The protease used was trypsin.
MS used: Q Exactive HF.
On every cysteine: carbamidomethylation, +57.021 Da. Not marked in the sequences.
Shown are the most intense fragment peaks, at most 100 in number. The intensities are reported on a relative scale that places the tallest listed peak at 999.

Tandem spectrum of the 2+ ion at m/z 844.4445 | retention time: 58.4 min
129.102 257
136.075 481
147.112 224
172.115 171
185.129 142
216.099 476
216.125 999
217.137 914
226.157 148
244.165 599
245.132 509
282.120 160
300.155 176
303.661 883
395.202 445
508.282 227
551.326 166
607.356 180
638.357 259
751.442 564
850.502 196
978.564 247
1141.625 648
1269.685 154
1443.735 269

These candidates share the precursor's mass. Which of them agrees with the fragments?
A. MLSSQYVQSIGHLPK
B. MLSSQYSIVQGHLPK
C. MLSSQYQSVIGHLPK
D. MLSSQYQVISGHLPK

D - MLSSQYQVISGHLPK. b and y ions matched in the spectrum: 9 for A, 8 for B, 9 for C and 11 for D.

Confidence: confident
Ion assignments: 217.137 is a2, 1141.625 is y10, 244.165 is y2, 751.442 is y7, 245.132 is b2, 136.075 is imm Y, 395.202 is internal-ISGH, 1443.735 is y13, 638.357 is y6, 129.102 is y1-H2O, 978.564 is y9, 147.112 is y1, 850.502 is y8, 551.326 is y5, 1269.685 is y11